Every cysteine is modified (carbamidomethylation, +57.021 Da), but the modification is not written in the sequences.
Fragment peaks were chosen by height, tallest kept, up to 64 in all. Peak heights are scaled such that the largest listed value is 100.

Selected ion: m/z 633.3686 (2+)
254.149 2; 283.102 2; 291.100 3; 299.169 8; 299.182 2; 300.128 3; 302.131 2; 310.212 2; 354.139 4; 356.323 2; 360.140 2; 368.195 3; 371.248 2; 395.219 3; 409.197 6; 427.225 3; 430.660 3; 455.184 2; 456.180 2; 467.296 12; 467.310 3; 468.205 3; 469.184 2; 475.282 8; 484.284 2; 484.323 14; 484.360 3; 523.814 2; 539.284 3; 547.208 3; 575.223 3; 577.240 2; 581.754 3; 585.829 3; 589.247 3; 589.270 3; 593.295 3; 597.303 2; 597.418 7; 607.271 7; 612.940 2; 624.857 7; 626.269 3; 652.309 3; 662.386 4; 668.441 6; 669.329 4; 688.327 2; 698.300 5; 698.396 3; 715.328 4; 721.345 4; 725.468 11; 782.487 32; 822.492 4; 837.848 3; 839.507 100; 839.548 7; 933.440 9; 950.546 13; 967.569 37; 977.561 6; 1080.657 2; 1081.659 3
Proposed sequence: ANLQGGGAIPVIR [99%]
Modifications: none; Theoretical neutral mass: 1264.7252 Da; Intensity explained: 65%; Backbone bonds with an ion: 8 of 12; Measured neutral mass: 1264.723 Da; Stretches of unproven order: A1-N2, P10-R13
Marked peaks:
484.32: y4
597.42: y5
668.44: y6
725.47: y7
782.49: y8
839.51: y9
967.57: y10
484.28: y10 2+
1080.66: y11
299.17: b3
427.23: b4
669.33: b8
467.30: y4-NH3
822.49: y9-NH3
950.55: y10-NH3
652.31: b8-NH3
624.86: parent-NH3 2+
300.13: internal QGGG
310.21: internal IPV
1081.66: y11 M+1

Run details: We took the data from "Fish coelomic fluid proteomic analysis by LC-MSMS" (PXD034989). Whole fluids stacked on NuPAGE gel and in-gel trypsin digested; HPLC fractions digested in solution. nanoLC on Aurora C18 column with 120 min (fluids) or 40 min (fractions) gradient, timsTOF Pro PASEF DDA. Peptides were generated by digestion with trypsin. For these measurements the instrument was timsTOF Pro.